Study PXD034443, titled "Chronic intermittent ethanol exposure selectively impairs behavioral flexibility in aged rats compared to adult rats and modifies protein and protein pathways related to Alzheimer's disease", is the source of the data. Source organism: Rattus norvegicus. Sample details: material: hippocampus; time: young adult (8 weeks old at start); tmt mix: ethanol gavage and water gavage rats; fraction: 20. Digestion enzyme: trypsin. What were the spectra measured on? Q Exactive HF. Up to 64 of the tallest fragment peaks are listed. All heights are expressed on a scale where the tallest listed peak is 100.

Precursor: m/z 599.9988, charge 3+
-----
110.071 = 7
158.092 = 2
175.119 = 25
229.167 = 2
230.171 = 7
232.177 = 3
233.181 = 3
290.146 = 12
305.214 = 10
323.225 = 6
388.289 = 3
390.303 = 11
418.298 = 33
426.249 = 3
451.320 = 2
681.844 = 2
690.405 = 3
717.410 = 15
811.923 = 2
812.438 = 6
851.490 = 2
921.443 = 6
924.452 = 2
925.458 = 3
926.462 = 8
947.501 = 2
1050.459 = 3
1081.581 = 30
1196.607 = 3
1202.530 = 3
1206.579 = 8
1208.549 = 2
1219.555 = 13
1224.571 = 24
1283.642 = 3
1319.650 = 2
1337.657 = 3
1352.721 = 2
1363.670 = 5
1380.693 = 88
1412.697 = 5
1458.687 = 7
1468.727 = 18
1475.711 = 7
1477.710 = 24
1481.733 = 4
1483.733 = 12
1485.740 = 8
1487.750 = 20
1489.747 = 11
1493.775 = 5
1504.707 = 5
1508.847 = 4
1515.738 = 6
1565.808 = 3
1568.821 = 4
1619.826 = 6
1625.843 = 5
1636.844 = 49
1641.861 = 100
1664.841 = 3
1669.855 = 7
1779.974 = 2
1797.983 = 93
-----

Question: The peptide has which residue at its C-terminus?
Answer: Arginine, symbol R.

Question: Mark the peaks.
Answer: 158.092 = y1-17, 175.119 = y1, 290.146 = y2, 305.214 = intact tag, 390.303 = a1, 418.298 = b1, 426.249 = y4(2+), 681.844 = y9-18(2+), 690.405 = b7(2+), 717.410 = b4, 812.438 = b9(2+), 851.490 = y4, 947.501 = b6, 1081.581 = y6, 1196.607 = y7, 1283.642 = y8, 1363.670 = y9-17, 1380.693 = y9, 1508.847 = b8, 1797.983 = prec

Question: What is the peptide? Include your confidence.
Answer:
  [TMTpro]-LPSDTEK[TMTpro]EDR (prob. 0.99)

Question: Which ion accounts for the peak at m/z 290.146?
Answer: m/z 290.146: y2, the last 2 residues (DR), charge 1+.